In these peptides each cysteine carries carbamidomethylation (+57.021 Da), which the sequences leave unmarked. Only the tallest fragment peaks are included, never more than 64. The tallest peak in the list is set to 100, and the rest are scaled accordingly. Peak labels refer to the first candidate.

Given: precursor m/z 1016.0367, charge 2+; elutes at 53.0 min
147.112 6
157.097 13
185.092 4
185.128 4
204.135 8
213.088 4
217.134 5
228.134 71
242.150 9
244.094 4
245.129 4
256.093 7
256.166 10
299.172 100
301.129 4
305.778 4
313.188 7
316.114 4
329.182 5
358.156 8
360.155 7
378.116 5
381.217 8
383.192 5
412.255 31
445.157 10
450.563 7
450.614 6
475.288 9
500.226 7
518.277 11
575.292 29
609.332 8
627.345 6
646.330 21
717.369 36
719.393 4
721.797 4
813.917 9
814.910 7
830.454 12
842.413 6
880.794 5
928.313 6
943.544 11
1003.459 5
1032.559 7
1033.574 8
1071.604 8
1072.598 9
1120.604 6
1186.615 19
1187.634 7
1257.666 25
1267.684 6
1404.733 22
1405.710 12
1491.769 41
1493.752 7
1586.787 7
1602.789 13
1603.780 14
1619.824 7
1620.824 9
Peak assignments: 147.11 (y1+ +K) | 381.22 (y3+ +YA) | 518.28 (y4+ +H) | 575.29 (y5+ +G) | 646.33 (y6+ +A) | 717.37 (y7+ +A) | 830.45 (y8+ +I) | 943.54 (y9+ +L) | 1071.60 (y10+ +Q) | 1186.62 (y11+ +D) | 1257.67 (y12+ +A) | 1404.73 (y13+ +F) | 1491.77 (y14+ +S) | 1619.82 (y15+ +Q) | 157.10 (b1+ +(+43.01)-I) | 228.13 (b2+ +A) | 299.17 (b3+ +A) | 412.26 (b4+ +L) | 627.35 (b6+ +QS) | 1602.79 (y15-NH3+) | 609.33 (b6-H2O+) | 185.13 (internal AL) | 242.15 (internal LQ) | 244.09 (internal DQ) | 256.17 (internal AAL) | 301.13 (internal HY) | 313.19 (internal ALQ) | 329.18 (internal LQS) | 1072.60 (y10+ 13C) | 1603.78 (y15-NH3+ 13C) | 1620.82 (y15+ 13C)
Sequence: (+43.01)-IAALQSFADQLIAAGHYAK
Certainty: 90%
PTMs: carbamylation on the N-terminus
Mass error: +0.2 ppm
Explained intensity: 73%
Cleavages seen: 17 of 18
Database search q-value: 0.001
Protein match: Spectrin alpha chain, non-erythrocytic 1 (SPTAN1, A0A0B8RZ36)
Species: Sus scrofa

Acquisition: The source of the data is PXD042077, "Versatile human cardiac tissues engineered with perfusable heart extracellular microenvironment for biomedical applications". The biological material was derived from Sus scrofa domesticus. The sample: material: decellularized heart extracellular matrix hydrogel. The proteins underwent trypsin digestion. Fragment spectra were generated by HCD and measured on Q Exactive HF.